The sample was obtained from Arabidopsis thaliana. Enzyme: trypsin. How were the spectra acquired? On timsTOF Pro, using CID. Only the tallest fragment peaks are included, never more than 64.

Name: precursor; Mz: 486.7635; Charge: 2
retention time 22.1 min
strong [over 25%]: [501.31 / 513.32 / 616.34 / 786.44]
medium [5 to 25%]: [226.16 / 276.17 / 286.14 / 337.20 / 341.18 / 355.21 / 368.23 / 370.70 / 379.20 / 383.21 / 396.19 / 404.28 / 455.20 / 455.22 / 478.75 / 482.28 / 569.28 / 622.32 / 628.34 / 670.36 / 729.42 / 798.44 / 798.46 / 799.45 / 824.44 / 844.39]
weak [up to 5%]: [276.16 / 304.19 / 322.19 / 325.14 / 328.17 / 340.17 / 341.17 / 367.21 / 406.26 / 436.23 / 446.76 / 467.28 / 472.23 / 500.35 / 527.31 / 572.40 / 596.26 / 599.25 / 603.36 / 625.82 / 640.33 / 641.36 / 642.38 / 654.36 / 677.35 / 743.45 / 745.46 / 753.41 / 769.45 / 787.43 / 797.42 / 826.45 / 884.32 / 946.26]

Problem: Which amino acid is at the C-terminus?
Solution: It is lysine (K).

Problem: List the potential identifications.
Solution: WGLDPKEK
Match probability: 99%

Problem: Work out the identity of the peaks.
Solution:
  276.16 y(2)
  341.18 internal DPK
  472.23 b(4)
  501.31 y(4)
  569.28 b(5)
  616.34 y(5)
  729.42 y(6)
  786.44 y(7)

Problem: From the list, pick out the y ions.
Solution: y2, y4, y5, y6 and y7.

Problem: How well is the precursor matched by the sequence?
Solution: The calculated value is m/z 486.7611, and the resulting error is +4.9 ppm.